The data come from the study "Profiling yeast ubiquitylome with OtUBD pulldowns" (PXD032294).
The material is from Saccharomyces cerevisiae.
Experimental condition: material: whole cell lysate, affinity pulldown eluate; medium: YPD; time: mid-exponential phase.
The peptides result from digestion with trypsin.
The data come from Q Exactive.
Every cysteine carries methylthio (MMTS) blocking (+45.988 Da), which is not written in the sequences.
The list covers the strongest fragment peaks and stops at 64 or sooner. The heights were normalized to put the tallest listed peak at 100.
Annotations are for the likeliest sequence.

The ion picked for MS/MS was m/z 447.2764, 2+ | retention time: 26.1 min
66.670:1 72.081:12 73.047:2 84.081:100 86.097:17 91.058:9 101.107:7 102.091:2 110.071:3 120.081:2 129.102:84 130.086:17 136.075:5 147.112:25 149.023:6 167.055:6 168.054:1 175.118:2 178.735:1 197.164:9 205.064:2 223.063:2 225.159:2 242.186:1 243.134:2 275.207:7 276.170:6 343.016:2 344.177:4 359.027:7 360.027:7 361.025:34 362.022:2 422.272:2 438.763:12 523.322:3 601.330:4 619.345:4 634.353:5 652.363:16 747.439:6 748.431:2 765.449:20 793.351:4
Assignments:
y1	147.11
y2	275.21
y3	422.27
y4	523.32
y5	652.36
y6	765.45
b2	242.19
b5	619.35
b6	747.44
y1-H2O	129.10
y1-NH3	130.09
y5-H2O	634.35
b2-NH3	225.16
b5-H2O	601.33
a1	101.11
p-NH3(2+)	438.76
imm(K-NH3)	84.08
imm(L/I)	86.10
imm(F)	120.08
Possible sequences: {"KLETFKK": 0.95}
Mods: none; Chemical formula: C42H72N10O11; Theoretical neutral mass: 892.5382 Da; Bond coverage: 6 of 6; Measured neutral mass: 892.538 Da; Order taken from the database: none